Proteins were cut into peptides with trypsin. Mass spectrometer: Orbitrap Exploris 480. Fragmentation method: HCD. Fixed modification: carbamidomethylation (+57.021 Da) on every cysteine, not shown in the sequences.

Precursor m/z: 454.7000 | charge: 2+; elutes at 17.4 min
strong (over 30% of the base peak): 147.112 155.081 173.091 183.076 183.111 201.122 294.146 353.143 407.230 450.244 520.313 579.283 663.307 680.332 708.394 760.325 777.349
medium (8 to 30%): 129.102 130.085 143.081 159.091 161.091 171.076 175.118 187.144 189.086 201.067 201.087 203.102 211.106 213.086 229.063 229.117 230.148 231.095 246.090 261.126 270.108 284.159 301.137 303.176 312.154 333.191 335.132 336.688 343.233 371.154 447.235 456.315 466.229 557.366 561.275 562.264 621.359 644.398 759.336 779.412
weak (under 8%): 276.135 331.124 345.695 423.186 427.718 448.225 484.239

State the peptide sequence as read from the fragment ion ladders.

The uncharged mass of the precursor at m/z 454.7000 (2+) is 907.385 Da.

y-ion ladder, read starting at the C-terminus, from H2O plus a proton (19.018):
y1 147.112: +128.094 = K
y2 333.191: +186.079 = W
y3 447.235: +114.044 = N
y4 562.264: +115.029 = D
y5 663.307: +101.043 = T
y6 777.349: +114.042 = N
MH+ exceeds the last y ion by 131.04, corresponding to M

For the matched peptide, MNTDNWK, the calculated mass is 907.386 Da.

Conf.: high, 99%
Peak assignments:
129.102	y1-H2O
130.085	y1-NH3
147.112	y1
159.091	imm. W
229.063	b2-NH3
246.090	b2
333.191	y2
447.235	y3
562.264	y4
663.307	y5
759.336	y6-H2O
760.325	y6-NH3
777.349	y6